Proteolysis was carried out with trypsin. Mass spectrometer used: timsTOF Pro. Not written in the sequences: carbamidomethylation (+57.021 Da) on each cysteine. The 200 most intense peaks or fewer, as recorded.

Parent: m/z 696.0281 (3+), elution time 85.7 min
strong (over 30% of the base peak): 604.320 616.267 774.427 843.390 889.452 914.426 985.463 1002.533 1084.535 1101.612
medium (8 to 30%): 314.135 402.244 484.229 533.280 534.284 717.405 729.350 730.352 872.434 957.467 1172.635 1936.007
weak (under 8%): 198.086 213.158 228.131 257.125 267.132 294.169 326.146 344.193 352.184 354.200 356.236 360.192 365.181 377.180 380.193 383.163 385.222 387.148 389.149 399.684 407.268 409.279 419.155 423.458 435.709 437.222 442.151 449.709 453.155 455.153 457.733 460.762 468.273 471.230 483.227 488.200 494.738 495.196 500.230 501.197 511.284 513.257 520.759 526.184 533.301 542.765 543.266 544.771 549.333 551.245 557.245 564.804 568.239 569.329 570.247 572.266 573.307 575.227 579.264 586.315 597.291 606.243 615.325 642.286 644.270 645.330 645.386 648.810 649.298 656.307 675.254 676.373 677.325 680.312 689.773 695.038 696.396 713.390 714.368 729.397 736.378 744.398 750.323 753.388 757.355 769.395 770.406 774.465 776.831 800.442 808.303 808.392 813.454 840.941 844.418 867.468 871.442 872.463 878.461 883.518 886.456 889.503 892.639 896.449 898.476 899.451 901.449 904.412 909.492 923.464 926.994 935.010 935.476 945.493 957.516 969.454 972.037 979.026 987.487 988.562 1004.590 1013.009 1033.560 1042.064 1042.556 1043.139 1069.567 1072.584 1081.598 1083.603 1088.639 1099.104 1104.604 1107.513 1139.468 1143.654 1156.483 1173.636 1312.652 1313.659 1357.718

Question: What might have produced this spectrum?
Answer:
  DRGATDINAAVLDGIAMLNR (confidence 0.99)

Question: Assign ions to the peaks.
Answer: 402.244: y(3)+, 533.280: y(4)+, 604.320: y(5)+, 717.405: y(6)+, 774.427: y(7)+, 889.452: y(8)+, 1002.533: y(9)+, 1101.612: y(10)+, 1172.635: y(11)+, 1357.718: y(13)+, 616.267: b(6)+, 729.350: b(7)+, 365.181: b(7)++, 843.390: b(8)+, 914.426: b(9)+, 985.463: b(10)+, 1084.535: b(11)+, 542.765: b(11)++, 1312.652: b(13)+, 899.451: b(18)++, 385.222: y(3)-NH3+, 871.442: y(8)-H2O+, 872.434: y(8)-NH3+, 1083.603: y(10)-H2O+, 383.163: b(4)-NH3+, 483.227: b(5)-H2O+, 484.229: b(10)-H2O++, 957.467: a(10)+, 213.158: int VL, 228.131: int IN, 257.125: int NAA, 543.266: b(11)++ isotope, 1173.636: y(11)+ isotope, 1313.659: b(13)+ isotope

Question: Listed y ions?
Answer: y3, y4, y5, y6, y7, y8, y9, y10, y11 and y13.

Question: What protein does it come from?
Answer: Inter-alpha-trypsin inhibitor heavy chain H3-like (LOC115150234, A0A674A2F1, Salmo trutta), residues 343 to 362.

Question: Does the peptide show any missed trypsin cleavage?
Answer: 1 altogether: after R2.

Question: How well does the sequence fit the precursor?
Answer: Referenced to the computed m/z of 696.0285, the error is -0.6 ppm.